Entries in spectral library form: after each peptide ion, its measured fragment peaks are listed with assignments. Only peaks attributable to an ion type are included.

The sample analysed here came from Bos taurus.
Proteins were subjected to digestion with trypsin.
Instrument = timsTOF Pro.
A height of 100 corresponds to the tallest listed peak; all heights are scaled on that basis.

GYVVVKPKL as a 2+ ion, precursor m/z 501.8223
782.548,55 = y7
683.480,100 = y6
584.414,68 = y5
567.384,2 = y5-NH3
518.293,5 = b5
492.809,2 = precursor-H2O(2+)
485.343,32 = y4
473.310,3 = y8(2+)
468.322,1 = y4-NH3
467.336,1 = y4-H2O
426.307,5 = internal VVVK
419.229,14 = b4
391.779,14 = y7(2+)
391.236,3 = a4
357.250,46 = y3
354.250,3 = internal KPK
342.247,5 = y6(2+)
340.220,1 = y3-NH3
320.162,23 = b3
260.198,4 = y2
193.099,3 = a2
Confidence: firm, 99%

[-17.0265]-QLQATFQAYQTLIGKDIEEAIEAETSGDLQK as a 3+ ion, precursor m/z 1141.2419
1449.226,15 = y26(2+)
1311.671,22 = y24(2+)
1276.138,11 = y23(2+)
1190.599,30 = y11
1173.111,28 = b21(2+)
1135.565,22 = precursor-NH3(3+)
1116.556,33 = b20(2+)
1081.041,32 = b19(2+)
1077.505,44 = y10
1034.502,24 = b9
1023.517,13 = y19(2+)
966.974,25 = y18(2+)
948.459,48 = y9
877.425,72 = y8
871.431,29 = b8
748.388,100 = y7
654.323,24 = b6-H2O
647.332,25 = y6
630.303,11 = y6-NH3
560.302,49 = y5
525.267,53 = b5
507.257,14 = b5-H2O
503.283,15 = y4
424.224,20 = b4
393.178,11 = internal YQT
388.258,14 = y3
372.179,15 = internal IEE
353.183,19 = b3
Confidence: firm, 99%

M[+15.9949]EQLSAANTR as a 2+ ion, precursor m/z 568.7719
860.457,35 = y8
843.432,7 = y8-NH3
732.399,69 = y7
619.315,100 = y6
587.247,7 = b5-H2O
560.266,52 = precursor-NH3(2+)
559.762,6 = precursor-H2O(2+)
536.772,45 = precursor-CH4SO(2+)
532.282,27 = y5
518.224,8 = b4
490.234,5 = a4
461.247,20 = y4
454.231,8 = b4-CH4SO
405.144,32 = b3
390.207,11 = y3
277.089,9 = b2
Confidence: firm, 99%

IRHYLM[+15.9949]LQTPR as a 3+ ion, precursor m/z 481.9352
830.434,14 = b6
761.399,19 = y6
697.397,51 = y6-CH4SO
683.404,27 = b5
655.406,16 = a5
614.359,100 = y5
570.314,39 = b4
536.300,8 = b8(2+)
501.278,66 = y4
484.247,13 = y4-NH3
476.593,14 = precursor-NH3(3+) 13C
476.260,9 = precursor-NH3(3+)
460.936,54 = precursor-CH4SO(3+) 13C
460.603,33 = precursor-CH4SO(3+)
415.722,96 = b6(2+)
407.251,79 = b3
342.205,33 = b5(2+)
301.131,8 = internal HY
285.660,7 = b4(2+)
253.168,7 = b2-NH3
Confidence: firm, 99%